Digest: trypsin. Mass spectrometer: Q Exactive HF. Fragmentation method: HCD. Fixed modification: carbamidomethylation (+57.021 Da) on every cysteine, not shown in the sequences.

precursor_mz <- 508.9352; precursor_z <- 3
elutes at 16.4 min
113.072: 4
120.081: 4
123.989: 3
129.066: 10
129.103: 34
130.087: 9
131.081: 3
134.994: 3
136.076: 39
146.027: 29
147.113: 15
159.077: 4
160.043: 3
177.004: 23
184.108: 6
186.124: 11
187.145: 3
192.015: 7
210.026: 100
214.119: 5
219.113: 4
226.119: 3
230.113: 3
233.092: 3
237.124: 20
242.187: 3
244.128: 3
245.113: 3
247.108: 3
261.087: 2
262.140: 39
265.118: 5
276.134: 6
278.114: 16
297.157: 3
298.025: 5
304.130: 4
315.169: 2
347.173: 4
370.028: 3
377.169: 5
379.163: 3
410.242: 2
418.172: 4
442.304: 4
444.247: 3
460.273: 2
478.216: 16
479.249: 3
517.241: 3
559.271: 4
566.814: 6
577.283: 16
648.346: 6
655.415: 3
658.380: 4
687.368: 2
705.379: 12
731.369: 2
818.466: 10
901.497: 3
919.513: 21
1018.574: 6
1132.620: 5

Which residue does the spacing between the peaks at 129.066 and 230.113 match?
The spacing of 101.047 matches threonine (T), whose residue mass is 101.048.

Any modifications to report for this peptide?
No, there is none to report.

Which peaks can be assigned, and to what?
y(1)+ +K at 147.11; y(2)+ +D at 262.14; y(3)+ +D at 377.17; y(4)+ +T at 478.22; y(5)+ +V at 577.28; y(6)+ +K at 705.38; y(7)+ +L at 818.47; y(8)+ +T at 919.51; y(9)+ +V at 1018.57; y(10)+ +N at 1132.62; y(10)++ at 566.81; y(11)++ +Y at 648.35; b(2)+ +AG at 129.07; b(3)+ +T at 230.11; y(1)-H2O+ at 129.10; y(1)-NH3+ at 130.09; y(2)-H2O+ at 244.13; y(2)-NH3+ at 245.11; y(5)-H2O+ at 559.27; y(6)-H2O+ at 687.37; y(8)-H2O+ at 901.50; NVT-H2O internal at 297.16; NVT internal at 315.17; TYN internal at 379.16; VTLK internal at 442.30; KVTD internal at 444.25; Imm-Y at 136.08

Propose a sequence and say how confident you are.
AGTYNVTLKVTDDK
Match confidence: confident

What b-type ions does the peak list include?
b2 and b3.

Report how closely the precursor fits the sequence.
Theoretical m/z = 508.9350, thus error = +0.4 ppm.

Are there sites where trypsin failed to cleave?
1 altogether: after K9.

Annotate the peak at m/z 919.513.
That peak, m/z 919.513, is y(8)+: the last 8 residues (TLKVTDDK), charge 1+.